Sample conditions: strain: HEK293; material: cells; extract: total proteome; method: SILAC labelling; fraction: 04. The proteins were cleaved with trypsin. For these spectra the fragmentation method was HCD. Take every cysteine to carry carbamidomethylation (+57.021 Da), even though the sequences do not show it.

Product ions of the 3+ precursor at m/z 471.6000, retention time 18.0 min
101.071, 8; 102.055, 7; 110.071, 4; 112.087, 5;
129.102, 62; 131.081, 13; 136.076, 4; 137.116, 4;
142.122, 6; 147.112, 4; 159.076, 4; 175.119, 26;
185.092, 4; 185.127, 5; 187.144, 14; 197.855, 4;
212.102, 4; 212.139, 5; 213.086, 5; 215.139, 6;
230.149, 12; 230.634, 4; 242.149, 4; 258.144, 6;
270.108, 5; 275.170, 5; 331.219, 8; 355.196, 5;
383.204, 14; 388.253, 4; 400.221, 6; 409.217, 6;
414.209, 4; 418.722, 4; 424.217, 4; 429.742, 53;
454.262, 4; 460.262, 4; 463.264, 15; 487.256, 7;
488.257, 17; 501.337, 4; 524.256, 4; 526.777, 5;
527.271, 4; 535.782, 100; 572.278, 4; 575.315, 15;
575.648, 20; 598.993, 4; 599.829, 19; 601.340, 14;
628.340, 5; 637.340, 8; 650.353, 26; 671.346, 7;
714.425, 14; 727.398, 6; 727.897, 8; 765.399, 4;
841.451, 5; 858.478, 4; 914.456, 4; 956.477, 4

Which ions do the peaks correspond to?
175.119 → y1 +R
331.219 → y2 +R
460.262 → y3 +E
230.634 → y3^2+
858.478 → y7
429.742 → y7^2+
487.256 → y8^2+ +D
535.782 → y9^2+ +P
599.829 → y10^2+ +K
400.221 → y10^3+
650.353 → y11^2+ +T
215.139 → b2 +IT
572.278 → y4-NH3
671.346 → y5-NH3
841.451 → y7-NH3
956.477 → y8-NH3
526.777 → y9-H2O^2+
527.271 → y9-NH3^2+
187.144 → a2
185.092 → int PD-CO
212.139 → int TK-H2O
213.086 → int PD
230.149 → int TK
270.108 → int PDG
102.055 → imm(E)
112.087 → imm(R-NH3)

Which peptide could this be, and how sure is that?
ITKPDGIVEERR, 99%